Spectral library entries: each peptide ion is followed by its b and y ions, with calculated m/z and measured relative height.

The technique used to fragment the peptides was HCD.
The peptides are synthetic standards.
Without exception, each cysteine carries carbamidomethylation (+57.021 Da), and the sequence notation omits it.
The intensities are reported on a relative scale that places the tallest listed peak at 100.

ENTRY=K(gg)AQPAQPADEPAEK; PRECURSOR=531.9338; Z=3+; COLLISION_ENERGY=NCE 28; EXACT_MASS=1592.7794
mz|I|assignment
147.113|1|y1
270.150|11|b4^2
305.669|18|b5^2
314.182|9|b2
369.698|8|b6^2
418.225|1|b7^2
428.706|64|y8^2
442.241|40|b3
444.245|15|y4
539.294|6|b4
573.288|6|y5
576.780|2|y11^2
610.331|49|b5
688.315|13|y6
738.389|23|b6
759.352|9|y7
856.405|100|y8
984.463|3|y9

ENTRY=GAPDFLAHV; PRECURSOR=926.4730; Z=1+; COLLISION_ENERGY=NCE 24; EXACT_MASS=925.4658
mz|I|assignment
255.145|59|y2
326.182|44|y3
439.266|14|y4
586.335|19|y5
601.298|14|b6
672.335|34|b7
798.414|60|y7
809.394|100|b8

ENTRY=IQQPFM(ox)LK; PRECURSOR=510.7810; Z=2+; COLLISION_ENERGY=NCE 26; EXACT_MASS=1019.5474
mz|I|assignment
147.113|4|y1
242.150|91|b2
260.197|5|y2
326.180|7|y5^2
370.208|30|b3
390.210|3|y6^2
407.232|5|y3
454.239|22|y7^2
554.301|4|y4
651.353|100|y5
779.412|58|y6
907.471|5|y7

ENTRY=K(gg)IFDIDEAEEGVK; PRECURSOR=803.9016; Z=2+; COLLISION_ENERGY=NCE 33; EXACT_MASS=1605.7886
mz|I|assignment
147.113|10|y1
246.181|2|y2
303.203|12|y3
356.229|21|b2
432.245|11|y4
503.298|10|b3
561.288|11|y5
618.325|5|b4
632.325|15|y6
731.409|4|b5
761.368|13|y7
876.395|24|y8
989.479|25|y9
1104.505|31|y10
1251.574|100|y11
1364.658|13|y12

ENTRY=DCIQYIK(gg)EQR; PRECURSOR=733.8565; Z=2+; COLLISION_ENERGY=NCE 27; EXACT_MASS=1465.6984
mz|I|assignment
175.119|12|y1
276.065|86|b2
303.178|13|y2
389.149|28|b3
432.220|23|y3
517.208|23|b4
596.328|8|y8^2
674.358|52|y4
676.343|5|y9^2
680.271|19|b5
787.442|55|y5
793.355|10|b6
950.505|100|y6
1078.564|86|y7
1191.648|23|y8

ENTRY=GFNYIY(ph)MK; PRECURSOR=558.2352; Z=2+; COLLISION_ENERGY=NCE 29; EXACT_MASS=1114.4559
mz|I|assignment
147.113|24|y1
205.097|33|b2
278.153|14|y2
319.140|28|b3
399.169|2|y5^2
456.190|2|y6^2
482.203|8|b4
521.183|100|y3
634.267|100|y4
797.330|76|y5
911.373|78|y6

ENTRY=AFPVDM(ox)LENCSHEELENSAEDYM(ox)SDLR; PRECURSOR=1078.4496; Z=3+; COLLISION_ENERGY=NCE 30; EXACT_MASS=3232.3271
mz|I|assignment
175.119|21|y1
219.113|34|b2
288.203|100|y2
316.166|28|b3
403.230|4|y3
490.262|15|y4
637.297|26|y5
677.296|4|b6
800.361|40|y6
915.388|45|y7
977.410|17|y16^2
1044.430|57|y8
1100.942|9|y18^2
1115.467|47|y9
1157.963|6|y19^2
1202.499|34|y10
1222.484|17|y20^2
1280.529|13|b11
1316.542|45|y11
1352.544|6|y22^2
1410.057|26|y23^2
1445.585|19|y12
1508.118|13|y25^2

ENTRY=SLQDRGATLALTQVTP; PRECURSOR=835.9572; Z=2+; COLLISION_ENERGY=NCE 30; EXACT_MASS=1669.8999
mz|I|assignment
116.071|45|y1
201.123|22|b2
217.118|85|y2
316.187|4|y3
329.182|37|b3
471.754|19|b9^2
507.272|85|b10^2
563.814|41|b11^2
600.310|8|b5
614.338|70|b12^2
678.367|23|b13^2
727.902|42|b14^2
778.426|40|b15^2
829.416|22|b8
942.500|53|b9
1013.537|100|b10
1126.621|88|b11
1227.669|55|b12
1355.728|36|b13
1454.796|46|b14
1555.844|7|b15